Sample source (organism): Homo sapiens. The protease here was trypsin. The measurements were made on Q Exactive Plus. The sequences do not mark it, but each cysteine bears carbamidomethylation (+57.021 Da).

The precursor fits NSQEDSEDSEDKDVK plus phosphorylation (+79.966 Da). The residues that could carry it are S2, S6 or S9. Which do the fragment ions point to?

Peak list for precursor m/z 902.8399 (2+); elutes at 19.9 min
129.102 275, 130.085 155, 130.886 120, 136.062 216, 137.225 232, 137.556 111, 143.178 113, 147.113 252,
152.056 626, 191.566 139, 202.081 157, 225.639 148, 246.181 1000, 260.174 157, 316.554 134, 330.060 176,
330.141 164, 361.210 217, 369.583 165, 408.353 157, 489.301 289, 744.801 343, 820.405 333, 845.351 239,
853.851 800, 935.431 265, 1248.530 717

y7 at 820.405 and y8 at 935.431 can be matched with the modification on S6, but not with it on S9. S6 accounts for b2 at 202.081 and b3 at 330.141, which S2 cannot do. The modification resides on S6; written in full, NSQEDS[Phospho]EDSEDKDVK.

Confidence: near certain, 98%
Interpreted peaks:
147.11,y1
246.18,y2
361.21,y3
489.30,y4
820.41,y7
935.43,y8
202.08,b2
330.14,b3
129.10,y1-H2O
130.09,y1-NH3
1248.53,y11-H3PO4
853.85,prec-H3PO4^2+